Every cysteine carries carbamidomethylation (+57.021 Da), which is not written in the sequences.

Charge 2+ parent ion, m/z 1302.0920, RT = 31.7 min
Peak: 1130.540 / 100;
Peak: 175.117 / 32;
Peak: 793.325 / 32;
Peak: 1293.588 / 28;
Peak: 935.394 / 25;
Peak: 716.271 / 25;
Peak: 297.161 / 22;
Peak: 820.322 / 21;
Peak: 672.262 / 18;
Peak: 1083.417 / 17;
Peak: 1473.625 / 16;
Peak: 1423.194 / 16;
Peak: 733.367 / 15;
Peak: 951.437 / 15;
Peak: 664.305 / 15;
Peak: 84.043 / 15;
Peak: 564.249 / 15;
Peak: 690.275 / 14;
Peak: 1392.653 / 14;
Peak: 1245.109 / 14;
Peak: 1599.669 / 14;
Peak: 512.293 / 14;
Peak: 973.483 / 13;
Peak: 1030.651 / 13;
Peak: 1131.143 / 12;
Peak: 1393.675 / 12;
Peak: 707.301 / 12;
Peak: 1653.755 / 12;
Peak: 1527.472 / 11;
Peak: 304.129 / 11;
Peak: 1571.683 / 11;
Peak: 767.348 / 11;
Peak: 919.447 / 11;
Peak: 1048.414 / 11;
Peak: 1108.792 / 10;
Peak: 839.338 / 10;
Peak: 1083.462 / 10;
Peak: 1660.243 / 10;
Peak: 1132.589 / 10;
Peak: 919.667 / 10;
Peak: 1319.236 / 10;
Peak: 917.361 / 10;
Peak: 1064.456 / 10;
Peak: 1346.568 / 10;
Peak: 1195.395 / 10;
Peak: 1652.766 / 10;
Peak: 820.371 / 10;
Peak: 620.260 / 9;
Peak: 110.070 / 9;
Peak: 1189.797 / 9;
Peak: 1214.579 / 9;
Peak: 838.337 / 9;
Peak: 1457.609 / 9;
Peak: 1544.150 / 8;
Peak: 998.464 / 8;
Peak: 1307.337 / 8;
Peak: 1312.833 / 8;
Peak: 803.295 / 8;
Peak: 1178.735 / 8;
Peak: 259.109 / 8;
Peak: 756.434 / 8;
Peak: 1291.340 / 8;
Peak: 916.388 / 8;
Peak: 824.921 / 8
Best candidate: DNSNLYMIMEYVPGGEMFSHLR
Confidence: 0.90
Other candidates: -
Modifications: none; Molecular formula: C114H171N29O35S3; Theoretical neutral mass: 2602.1655 Da; Precursor mass error: +1.5 ppm; Bond coverage: 8 of 21; Species: Equus caballus; Order taken from the database: D1-Y6, M9-E10, Y11-V12, P13-G15, E16-F18, S19-L21
Interpreted peaks: 84.04 E-H2O immonium, 110.07 H immonium, 175.12 y1, 512.29 y4, 690.28 b6-NH3, 707.30 b6, 820.32 b7-H2O, 838.34 b7, 919.45 y7, 951.44 b8, 1064.46 b9-H2O, 1130.54 y10, 1293.59 precursor-NH3++, 1392.65 y12, 1473.63 b12, 1652.77 y14

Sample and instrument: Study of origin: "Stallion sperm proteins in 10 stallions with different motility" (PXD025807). Species: Equus caballus. Experimental condition: material: spermatozoa; method: reversed-phase UHPLC, positive ESI, Q-TOF, auto MS/MS, label-free. Digestion of the proteins employed trypsin. The technique used to fragment the peptides was CID.